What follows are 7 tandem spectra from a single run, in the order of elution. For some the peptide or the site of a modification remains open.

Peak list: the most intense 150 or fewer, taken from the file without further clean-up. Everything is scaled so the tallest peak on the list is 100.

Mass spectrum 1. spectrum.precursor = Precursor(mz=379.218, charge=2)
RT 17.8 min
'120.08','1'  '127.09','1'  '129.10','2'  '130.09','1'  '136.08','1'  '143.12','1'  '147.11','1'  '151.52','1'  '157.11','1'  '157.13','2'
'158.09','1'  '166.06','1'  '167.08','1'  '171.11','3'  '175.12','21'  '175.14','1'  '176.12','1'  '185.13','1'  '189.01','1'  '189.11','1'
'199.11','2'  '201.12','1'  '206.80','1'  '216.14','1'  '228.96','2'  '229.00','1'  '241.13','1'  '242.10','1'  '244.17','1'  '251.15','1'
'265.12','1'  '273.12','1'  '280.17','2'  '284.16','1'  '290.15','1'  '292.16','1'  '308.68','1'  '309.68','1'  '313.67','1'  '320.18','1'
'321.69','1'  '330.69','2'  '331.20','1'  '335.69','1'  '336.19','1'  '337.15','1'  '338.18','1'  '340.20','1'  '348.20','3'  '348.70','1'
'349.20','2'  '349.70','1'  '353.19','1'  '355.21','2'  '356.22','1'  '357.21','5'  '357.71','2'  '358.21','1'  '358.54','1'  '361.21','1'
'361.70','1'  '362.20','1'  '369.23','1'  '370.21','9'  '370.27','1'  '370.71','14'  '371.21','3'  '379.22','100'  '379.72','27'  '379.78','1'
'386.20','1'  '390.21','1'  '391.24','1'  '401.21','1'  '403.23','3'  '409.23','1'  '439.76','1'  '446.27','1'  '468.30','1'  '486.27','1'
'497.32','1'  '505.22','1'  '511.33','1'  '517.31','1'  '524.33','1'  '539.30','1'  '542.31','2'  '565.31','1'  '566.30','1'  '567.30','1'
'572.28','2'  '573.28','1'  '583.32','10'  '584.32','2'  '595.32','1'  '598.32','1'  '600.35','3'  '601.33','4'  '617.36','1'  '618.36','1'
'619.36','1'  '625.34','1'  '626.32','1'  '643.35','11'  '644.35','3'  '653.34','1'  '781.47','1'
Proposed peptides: no peptide assigned

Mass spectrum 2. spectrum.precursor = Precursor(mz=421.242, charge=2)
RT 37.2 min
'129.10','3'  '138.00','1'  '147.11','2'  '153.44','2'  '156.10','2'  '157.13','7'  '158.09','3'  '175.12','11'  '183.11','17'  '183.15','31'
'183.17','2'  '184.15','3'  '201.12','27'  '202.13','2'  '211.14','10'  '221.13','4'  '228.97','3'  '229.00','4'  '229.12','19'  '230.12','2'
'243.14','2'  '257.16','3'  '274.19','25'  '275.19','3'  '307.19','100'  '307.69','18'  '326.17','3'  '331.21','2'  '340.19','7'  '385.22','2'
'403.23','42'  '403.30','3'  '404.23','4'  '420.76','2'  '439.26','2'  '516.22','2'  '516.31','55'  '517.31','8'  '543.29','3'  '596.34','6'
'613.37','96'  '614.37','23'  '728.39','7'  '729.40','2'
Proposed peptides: {"LDPLEVR": 0.98}
Peak labels: {"307.19": "y5 2+", "613.37": "y5", "516.31": "y4", "403.23": "y3", "183.15": "int PL-CO", "201.12": "a2", "274.19": "y2", "614.37": "y5 M+1", "229.12": "b2", "307.69": "y5 2+ M+1", "175.12": "y1", "211.14": "int PL", "517.31": "y4 M+1", "728.39": "y6", "340.19": "int PLE", "596.34": "y5-NH3", "404.23": "y3 M+1", "257.16": "y2-NH3", "184.15": "int PL-CO M+1", "275.19": "y2 M+1", "326.17": "b3", "158.09": "y1-NH3", "385.22": "y3-H2O", "729.40": "y6 M+1", "202.13": "a2 M+1", "243.14": "int LE", "230.12": "b2 M+1"}

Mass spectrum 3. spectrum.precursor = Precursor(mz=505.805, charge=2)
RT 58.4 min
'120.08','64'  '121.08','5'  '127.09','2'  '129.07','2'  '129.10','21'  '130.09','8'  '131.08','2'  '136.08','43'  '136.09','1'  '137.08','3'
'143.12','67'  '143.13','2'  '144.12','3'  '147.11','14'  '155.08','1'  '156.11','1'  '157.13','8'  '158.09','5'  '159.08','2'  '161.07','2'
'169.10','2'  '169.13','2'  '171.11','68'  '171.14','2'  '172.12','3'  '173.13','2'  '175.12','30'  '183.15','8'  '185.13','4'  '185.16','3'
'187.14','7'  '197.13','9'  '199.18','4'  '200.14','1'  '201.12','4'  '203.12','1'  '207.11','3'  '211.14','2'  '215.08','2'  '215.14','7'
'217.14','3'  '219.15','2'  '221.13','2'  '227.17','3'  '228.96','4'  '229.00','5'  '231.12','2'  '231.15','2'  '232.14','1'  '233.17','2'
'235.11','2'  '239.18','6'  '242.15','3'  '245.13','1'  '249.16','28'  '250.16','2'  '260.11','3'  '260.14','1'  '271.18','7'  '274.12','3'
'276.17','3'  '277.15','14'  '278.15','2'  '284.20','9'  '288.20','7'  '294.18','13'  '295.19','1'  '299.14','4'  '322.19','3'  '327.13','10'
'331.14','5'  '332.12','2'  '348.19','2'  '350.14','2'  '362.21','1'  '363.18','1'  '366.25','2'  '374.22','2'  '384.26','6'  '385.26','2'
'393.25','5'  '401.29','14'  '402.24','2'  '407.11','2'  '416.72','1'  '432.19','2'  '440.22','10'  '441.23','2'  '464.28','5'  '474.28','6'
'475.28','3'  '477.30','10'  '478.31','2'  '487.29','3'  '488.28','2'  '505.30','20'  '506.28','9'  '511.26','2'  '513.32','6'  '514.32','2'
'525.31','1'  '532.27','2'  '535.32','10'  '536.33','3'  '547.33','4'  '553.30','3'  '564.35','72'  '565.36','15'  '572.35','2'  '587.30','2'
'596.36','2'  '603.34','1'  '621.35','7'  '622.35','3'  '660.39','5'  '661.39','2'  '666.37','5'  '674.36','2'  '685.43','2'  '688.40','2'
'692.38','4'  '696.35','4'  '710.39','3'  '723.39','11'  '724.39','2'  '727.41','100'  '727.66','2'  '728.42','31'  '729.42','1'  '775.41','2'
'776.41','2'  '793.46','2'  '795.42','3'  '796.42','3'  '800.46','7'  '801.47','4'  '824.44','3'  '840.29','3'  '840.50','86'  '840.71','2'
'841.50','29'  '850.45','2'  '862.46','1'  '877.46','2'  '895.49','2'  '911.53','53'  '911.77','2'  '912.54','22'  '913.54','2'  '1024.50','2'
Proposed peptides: {"VALYYLLR": 0.99}
Peak labels: {"727.41": "y5", "840.50": "y6", "564.35": "y4", "171.11": "b2", "143.12": "a2", "911.53": "y7", "136.08": "imm Y", "728.42": "y5 M+1", "175.12": "y1", "841.50": "y6 M+1", "249.16": "int LY-CO", "912.54": "y7 M+1", "565.36": "y4 M+1", "401.29": "y3", "277.15": "int LY", "440.22": "int LYY", "327.13": "int YY", "284.20": "b3", "157.13": "int AL-CO", "288.20": "y2", "271.18": "y2-NH3", "384.26": "y3-NH3", "158.09": "y1-NH3", "185.13": "int AL", "299.14": "int YY-CO", "199.18": "int LL-CO", "547.33": "y4-NH3", "710.39": "y5-NH3", "144.12": "a2 M+1", "137.08": "imm Y M+1", "227.17": "int LL", "172.12": "b2 M+1", "348.19": "int ALY", "250.16": "int LY-CO M+1", "511.26": "int ALYY", "913.54": "y7 M+2", "278.15": "int LY M+1", "385.26": "y3-NH3 M+1", "729.42": "y5 M+2"}

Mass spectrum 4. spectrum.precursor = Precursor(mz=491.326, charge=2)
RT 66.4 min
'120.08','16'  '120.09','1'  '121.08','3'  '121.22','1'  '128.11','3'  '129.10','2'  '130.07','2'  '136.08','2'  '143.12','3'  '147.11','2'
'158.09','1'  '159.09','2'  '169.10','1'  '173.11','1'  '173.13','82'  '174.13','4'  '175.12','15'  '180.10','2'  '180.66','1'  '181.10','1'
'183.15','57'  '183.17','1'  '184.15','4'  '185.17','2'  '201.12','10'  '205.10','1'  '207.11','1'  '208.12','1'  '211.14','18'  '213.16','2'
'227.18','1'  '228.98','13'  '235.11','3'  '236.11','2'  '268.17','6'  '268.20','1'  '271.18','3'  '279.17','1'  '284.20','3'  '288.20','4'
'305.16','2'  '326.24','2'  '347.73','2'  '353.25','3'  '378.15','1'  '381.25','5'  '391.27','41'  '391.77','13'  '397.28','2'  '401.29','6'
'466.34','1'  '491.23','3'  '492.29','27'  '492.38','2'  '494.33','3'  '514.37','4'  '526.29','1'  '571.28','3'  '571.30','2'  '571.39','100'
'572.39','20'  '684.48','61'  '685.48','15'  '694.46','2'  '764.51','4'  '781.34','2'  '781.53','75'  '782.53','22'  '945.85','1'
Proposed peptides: {"SIPLGLLLR": 0.98}
Peak labels: {"571.39": "y5", "173.13": "a2", "781.53": "y7", "684.48": "y6", "183.15": "int IP-CO", "391.27": "y7 2+", "782.53": "y7 M+1", "572.39": "y5 M+1", "211.14": "int IP", "685.48": "y6 M+1", "175.12": "y1", "391.77": "y7 2+ M+1", "201.12": "b2", "401.29": "y3", "268.17": "int PLG", "381.25": "int IPLG", "514.37": "y4", "288.20": "y2", "184.15": "int IP-CO M+1", "174.13": "a2 M+1", "284.20": "int LGL", "271.18": "y2-NH3", "494.33": "int PLGLL", "397.28": "int LGLL", "158.09": "y1-NH3", "227.18": "int LL"}

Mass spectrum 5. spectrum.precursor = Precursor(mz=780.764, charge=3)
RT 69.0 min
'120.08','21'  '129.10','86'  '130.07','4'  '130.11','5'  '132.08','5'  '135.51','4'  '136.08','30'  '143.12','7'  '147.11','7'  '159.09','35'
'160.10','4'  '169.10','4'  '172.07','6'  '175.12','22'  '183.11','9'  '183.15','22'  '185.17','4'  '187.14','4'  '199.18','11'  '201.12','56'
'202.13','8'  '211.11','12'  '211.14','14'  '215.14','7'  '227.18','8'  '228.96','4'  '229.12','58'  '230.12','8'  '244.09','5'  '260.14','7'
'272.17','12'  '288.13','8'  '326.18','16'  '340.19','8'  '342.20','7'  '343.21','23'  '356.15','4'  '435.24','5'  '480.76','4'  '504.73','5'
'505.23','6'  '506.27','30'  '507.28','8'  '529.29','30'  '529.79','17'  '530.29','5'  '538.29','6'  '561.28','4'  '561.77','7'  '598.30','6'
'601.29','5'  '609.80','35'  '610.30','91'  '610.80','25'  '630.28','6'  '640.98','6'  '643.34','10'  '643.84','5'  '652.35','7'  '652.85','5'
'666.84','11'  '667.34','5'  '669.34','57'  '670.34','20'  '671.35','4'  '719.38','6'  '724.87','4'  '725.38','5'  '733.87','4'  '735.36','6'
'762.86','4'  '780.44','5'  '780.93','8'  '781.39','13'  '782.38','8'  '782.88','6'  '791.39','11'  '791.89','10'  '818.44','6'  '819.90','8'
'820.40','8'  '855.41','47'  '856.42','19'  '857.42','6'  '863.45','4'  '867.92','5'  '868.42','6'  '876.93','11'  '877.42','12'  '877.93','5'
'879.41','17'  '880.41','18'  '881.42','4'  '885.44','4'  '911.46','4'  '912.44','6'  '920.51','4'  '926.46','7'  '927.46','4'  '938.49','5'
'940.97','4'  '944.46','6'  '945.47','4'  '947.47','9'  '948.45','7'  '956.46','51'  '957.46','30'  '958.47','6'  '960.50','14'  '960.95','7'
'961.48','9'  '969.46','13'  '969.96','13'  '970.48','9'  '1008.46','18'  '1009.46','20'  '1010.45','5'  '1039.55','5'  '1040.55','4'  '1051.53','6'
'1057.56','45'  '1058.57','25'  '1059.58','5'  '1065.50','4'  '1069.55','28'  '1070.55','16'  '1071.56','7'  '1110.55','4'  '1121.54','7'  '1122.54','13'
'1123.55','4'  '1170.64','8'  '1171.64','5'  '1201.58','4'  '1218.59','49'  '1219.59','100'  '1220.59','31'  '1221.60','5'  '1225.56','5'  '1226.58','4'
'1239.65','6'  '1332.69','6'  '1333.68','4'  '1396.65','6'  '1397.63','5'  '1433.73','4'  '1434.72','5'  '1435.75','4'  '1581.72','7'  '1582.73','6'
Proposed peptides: {"GNKLESDLSILLPPYTGNPALK": 0.65}
Peak labels: {"129.10": "y1-H2O", "1057.56": "b10", "136.08": "imm Y", "529.29": "b10 2+", "1058.57": "b10 M+1", "529.79": "b10 2+ M+1", "960.50": "y9", "272.17": "a3", "1170.64": "b11", "926.46": "b9-H2O", "147.11": "y1", "944.46": "b9", "172.07": "b2", "1059.58": "b10 M+2", "130.11": "y1-H2O M+1", "1171.64": "b11 M+1", "1039.55": "b10-H2O", "530.29": "b10 2+ M+2", "863.45": "y8", "927.46": "b9-H2O M+1", "480.76": "y9 2+", "945.47": "b9 M+1"}

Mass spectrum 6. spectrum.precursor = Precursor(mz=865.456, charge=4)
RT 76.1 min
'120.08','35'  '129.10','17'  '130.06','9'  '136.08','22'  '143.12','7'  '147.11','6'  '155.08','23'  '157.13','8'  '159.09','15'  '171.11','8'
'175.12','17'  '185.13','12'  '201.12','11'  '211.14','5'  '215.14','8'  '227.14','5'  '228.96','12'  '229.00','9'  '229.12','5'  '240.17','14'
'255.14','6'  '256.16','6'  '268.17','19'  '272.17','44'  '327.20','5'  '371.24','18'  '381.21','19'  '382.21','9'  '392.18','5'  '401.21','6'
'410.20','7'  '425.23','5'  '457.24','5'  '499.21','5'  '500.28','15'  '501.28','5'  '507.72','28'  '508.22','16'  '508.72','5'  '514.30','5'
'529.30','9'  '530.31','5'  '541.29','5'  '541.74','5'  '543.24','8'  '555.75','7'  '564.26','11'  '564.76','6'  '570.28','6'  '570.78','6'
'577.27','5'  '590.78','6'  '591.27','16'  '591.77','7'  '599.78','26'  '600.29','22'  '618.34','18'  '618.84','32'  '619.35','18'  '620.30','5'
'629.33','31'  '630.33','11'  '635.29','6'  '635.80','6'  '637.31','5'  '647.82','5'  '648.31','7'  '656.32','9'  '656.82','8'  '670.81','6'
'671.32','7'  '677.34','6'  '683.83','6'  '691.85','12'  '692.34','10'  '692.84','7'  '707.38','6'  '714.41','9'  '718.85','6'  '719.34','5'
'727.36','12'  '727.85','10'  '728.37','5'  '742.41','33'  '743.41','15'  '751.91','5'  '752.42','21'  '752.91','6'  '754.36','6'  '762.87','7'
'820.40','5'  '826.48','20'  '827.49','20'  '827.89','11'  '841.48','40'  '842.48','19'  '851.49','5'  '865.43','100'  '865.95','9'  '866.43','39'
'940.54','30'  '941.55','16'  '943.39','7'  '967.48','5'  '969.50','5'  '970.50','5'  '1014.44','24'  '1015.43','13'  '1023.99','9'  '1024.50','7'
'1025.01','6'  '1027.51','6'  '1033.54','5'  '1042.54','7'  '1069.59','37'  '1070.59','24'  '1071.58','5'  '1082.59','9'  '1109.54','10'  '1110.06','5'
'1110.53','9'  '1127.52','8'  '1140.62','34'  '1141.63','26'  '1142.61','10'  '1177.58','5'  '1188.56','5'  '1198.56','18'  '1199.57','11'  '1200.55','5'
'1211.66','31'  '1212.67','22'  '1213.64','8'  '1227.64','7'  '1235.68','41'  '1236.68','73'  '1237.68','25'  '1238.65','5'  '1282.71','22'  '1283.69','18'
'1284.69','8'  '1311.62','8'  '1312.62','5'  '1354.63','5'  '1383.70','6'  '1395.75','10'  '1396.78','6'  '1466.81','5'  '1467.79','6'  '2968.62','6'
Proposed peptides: no reliable match

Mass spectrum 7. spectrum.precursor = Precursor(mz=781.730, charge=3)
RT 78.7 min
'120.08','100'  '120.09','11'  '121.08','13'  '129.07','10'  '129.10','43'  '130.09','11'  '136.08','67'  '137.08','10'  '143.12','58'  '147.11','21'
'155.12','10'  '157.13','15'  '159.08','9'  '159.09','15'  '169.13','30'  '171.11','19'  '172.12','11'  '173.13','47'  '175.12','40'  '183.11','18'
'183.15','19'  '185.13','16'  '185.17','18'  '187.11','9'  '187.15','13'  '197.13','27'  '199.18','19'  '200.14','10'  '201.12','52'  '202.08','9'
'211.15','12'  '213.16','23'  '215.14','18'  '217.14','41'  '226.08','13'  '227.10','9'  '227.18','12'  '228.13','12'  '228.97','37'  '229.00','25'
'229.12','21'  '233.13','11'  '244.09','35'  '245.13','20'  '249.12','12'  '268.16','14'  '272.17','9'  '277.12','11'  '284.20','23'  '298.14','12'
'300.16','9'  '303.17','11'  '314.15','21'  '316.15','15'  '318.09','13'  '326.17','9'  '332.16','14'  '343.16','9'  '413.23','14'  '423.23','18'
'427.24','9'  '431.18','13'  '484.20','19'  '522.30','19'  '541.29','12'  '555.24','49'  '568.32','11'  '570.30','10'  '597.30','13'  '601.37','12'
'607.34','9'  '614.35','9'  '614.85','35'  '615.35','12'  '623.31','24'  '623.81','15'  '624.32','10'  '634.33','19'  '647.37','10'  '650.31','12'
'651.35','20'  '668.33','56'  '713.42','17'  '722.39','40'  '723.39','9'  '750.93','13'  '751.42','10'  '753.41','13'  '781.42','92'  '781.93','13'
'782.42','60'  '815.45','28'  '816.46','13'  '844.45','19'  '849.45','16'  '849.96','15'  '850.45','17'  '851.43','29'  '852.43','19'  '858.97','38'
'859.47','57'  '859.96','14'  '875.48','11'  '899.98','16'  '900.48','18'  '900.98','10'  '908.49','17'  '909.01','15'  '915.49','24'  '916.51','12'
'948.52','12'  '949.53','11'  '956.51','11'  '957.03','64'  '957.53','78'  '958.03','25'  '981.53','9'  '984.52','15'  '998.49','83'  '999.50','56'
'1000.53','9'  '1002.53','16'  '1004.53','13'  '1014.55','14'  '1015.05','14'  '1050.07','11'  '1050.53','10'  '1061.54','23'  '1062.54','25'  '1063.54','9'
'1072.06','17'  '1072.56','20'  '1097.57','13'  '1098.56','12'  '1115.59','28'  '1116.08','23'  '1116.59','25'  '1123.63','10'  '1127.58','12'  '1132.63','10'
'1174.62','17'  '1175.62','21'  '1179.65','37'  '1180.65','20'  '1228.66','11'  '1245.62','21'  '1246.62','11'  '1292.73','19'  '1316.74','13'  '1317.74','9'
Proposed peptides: no reliable match

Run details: Sample details: organism: Metallosphaera javensis; material: whole cells; treatment: none (host monoculture). Protease: trypsin. MS/MS on Orbitrap Exploris 480, fragmentation by HCD.